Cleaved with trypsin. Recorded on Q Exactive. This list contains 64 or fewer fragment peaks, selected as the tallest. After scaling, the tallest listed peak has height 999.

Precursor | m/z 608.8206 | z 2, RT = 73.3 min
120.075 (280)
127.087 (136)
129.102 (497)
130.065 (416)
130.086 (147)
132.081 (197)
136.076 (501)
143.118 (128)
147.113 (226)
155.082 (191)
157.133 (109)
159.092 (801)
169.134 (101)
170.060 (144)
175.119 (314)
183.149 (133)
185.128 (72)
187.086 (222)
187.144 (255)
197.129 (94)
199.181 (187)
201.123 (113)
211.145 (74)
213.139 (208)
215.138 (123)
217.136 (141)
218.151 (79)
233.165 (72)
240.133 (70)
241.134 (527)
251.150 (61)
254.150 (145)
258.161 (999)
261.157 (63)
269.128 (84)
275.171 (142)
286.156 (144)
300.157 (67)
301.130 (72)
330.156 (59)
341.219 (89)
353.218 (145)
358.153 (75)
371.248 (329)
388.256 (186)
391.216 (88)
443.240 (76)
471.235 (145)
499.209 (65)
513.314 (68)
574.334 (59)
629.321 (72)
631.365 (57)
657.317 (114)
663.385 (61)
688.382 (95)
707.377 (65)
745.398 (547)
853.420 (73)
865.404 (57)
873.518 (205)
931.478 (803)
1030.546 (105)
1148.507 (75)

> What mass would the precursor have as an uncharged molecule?
Result 1215.627 Da; calc: (m/z − 1.00728) × 2.

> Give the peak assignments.
258.161 is a2, 931.478 is y8, 159.092 is immonium W, 745.398 is y7, 129.102 is y1-H2O, 147.113 is y1, 388.256 is y3, 130.086 is y1-NH3, 286.156 is b2, 275.171 is y2, 1030.546 is y9, 688.382 is y6, 358.153 is internal-WGGG, 301.130 is internal-WGG, 574.334 is y4

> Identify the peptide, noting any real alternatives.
{"WVWGGGWLQK": "99%"}

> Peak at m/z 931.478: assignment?
mz=931.478; ion=y8; description=the last 8 residues (WGGGWLQK), charge 1+

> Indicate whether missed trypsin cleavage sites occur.
Missed cleavages: none.